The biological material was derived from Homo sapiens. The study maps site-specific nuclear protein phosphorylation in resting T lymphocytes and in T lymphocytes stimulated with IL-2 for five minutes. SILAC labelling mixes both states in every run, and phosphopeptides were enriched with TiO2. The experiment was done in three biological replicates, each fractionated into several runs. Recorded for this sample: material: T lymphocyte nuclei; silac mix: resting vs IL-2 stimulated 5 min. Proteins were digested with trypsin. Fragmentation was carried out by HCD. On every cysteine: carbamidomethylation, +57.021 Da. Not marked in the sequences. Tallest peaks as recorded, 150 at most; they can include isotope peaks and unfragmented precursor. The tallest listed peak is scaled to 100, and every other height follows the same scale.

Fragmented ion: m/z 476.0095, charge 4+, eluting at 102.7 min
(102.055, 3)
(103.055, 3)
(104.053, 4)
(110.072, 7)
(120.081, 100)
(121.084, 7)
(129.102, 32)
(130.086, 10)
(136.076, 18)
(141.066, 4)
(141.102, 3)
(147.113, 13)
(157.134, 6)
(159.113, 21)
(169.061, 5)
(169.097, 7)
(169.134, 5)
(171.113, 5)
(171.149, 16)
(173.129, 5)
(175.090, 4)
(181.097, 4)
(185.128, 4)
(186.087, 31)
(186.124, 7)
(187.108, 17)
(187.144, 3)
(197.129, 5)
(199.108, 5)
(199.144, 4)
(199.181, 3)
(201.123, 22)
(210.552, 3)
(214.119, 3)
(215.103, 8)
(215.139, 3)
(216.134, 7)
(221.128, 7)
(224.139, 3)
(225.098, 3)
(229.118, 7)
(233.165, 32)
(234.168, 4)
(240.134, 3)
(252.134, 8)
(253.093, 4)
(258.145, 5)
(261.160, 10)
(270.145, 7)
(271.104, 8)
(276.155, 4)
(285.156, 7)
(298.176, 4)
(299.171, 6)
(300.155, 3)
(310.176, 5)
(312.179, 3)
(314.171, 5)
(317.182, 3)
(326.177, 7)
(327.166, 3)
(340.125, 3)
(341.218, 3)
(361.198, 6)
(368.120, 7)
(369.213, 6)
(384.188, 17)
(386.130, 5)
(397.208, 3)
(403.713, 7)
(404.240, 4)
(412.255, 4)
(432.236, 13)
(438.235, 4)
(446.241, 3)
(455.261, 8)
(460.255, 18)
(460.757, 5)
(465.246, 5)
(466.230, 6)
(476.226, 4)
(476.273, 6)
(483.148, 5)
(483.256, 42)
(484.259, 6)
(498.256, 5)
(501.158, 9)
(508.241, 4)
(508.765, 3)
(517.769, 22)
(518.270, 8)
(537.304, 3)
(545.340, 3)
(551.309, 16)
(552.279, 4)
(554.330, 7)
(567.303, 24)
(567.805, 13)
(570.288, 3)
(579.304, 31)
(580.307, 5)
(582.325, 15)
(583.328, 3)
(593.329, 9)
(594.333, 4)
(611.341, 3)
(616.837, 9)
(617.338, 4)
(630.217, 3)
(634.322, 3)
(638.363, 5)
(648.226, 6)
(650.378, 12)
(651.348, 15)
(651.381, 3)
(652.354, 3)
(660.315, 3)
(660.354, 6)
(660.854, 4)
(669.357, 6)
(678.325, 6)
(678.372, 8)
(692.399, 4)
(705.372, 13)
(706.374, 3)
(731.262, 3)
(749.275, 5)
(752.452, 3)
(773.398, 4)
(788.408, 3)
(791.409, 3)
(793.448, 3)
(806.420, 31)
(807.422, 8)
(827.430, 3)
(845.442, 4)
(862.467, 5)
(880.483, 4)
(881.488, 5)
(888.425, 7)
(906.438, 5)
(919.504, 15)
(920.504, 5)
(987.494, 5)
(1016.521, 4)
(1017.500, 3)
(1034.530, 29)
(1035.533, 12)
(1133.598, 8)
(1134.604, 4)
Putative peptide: VPTANVSVVDLTCRLEK 98%
PTMs: only the fixed ones; Taxon: Homo sapiens; Measured neutral mass: 1900.009 Da
Identified fragments: b5 = 483.256, y1-H2O = 129.102, y6 = 806.420, y8 = 1034.530, y9++ = 567.303, y8++ = 517.769, y7++ = 460.255, internal-PTAN = 384.188, b6 = 582.325, b7-H2O = 651.348, y7 = 919.504, y9++ isotope = 567.805, y5 = 705.372, y1 = 147.113, y8 isotope = 1035.533, y1-NH3 = 130.086, y10++ = 616.837, internal-PTA-H2O = 252.134, y6 isotope = 807.422, y8++ isotope = 518.270, y9 = 1133.598, a5 = 455.261, internal-PTA = 270.145, a6 = 554.330, internal-ANV = 285.156, y6++ = 403.713, b4 = 369.213, b5-NH3 = 466.230, y11++ = 660.354, b5 isotope = 484.259, b7 = 669.357, y7++ isotope = 460.757, y7 isotope = 920.504, a2 = 169.134, b2 = 197.129, internal-VVD = 314.171, b5-H2O = 465.246, y2-H2O = 258.145, y9 isotope = 1134.604, b3 = 298.176, y10++ isotope = 617.338, y2 = 276.155, y8-H2O = 1016.521, y11++ isotope = 660.854, y5 isotope = 706.374, y8-H2O++ = 508.765, Imm-E = 102.055, b7-H2O isotope = 652.354, y6-H2O = 788.408, y8-NH3 = 1017.500, b6 isotope = 583.328, y4 = 545.340, a4 = 341.218, internal-PTANVS = 570.288